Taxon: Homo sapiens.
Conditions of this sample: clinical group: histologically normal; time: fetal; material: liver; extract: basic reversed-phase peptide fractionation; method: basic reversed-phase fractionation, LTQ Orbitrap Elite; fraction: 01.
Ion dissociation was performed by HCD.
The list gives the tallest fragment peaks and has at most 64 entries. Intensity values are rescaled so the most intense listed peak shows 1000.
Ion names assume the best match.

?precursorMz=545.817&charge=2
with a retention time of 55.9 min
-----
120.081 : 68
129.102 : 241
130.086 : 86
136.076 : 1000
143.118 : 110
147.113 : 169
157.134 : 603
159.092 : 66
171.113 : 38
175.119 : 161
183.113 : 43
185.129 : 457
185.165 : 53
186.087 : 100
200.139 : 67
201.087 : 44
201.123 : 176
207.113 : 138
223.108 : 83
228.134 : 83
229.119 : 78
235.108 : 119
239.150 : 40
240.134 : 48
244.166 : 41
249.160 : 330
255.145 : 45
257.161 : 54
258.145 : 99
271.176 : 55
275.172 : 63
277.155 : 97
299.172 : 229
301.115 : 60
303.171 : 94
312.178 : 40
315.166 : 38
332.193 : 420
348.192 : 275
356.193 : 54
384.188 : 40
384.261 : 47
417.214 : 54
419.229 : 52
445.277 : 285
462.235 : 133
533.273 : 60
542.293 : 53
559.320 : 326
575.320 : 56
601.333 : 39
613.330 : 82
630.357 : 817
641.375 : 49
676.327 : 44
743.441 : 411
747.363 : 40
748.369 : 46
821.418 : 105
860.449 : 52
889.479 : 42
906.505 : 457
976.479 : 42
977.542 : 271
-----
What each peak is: y1-H2O+ (129.102) | y1-NH3+ (130.086) | immonium Y (136.076) | internal IG-CO (143.118) | y1+ (147.113) | a2+ (157.134) | internal IG (171.113) | b2+ (185.129) | internal AN (186.087) | internal NI-CO (200.139) | internal AY-CO (207.113) | internal NI (228.134) | internal AY (235.108) | internal YL-CO (249.160) | y2-H2O+ (257.161) | y2-NH3+ (258.145) | y2+ (275.172) | internal YL (277.155) | internal LAN (299.172) | y3-NH3+ (315.166) | y3+ (332.193) | b3+ (348.192) | internal ANIG (356.193) | internal AYLA (419.229) | y4+ (445.277) | internal YLAN (462.235) | y5-NH3+ (542.293) | y5+ (559.320) | y6-NH3+ (613.330) | y6+ (630.357) | y7+ (743.441) | y8-NH3+ (889.479) | y8+ (906.505) | y9+ (977.542)
Putative IDs: {"IAYLANIGQK": 0.99}
Calculated mass: 1089.6182 Da | Explained intensity: 81% | Source protein: Argininosuccinate synthase (ASS1, P00966) | Residues: 32-41 | Measured neutral mass: 1089.619 Da